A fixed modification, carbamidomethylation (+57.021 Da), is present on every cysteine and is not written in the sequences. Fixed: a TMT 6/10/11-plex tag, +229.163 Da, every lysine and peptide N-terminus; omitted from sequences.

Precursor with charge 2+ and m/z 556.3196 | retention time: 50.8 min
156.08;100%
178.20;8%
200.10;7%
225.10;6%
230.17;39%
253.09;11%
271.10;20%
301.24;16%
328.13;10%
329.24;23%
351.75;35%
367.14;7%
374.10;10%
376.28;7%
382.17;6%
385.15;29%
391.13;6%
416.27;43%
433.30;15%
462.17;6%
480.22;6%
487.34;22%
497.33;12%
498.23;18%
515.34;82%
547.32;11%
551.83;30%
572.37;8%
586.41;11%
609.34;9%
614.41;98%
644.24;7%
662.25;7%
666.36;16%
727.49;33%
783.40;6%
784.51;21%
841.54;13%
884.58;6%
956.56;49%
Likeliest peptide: VSVVLGGDH (confidence 0.99)
Modified residues: only the fixed ones
Theoretical neutral mass: 1110.6236 Da
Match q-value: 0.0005
Protein: Arginase-1 (Arg1, Q61176)
Protein positions: 93-101
Termini: one end was not made by the enzyme
Assignments:
y1	156.08
whole tag	230.17
y2-H2O	253.09
y2	271.10
a1	301.24
y3	328.13
b1	329.24
y4-H2O	367.14
y4	385.15
b2	416.27
y5-H2O	480.22
a3	487.34
b3-H2O	497.33
y5	498.23
b3	515.34
p-H2O++	547.32
a4	586.41
b4	614.41
b5	727.49
y8	783.40
b6	784.51
b7	841.54
b8	956.56

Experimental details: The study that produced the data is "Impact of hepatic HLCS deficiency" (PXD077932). The specimen is from Mus musculus. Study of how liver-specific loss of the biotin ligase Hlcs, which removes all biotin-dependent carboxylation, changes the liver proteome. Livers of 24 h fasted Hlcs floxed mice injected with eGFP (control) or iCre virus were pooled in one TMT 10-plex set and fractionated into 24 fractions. Experimental condition: run type: fraction series; material: liver; genotype: Hlcs floxed; time: 24 h fasted; tmt mix: eGFP-injected control and iCre-injected Hlcs liver knockout; fraction: 5. Proteins were proteolysed with trypsin. The mass spectrometer used was Orbitrap Fusion Lumos, with HCD as the fragmentation method.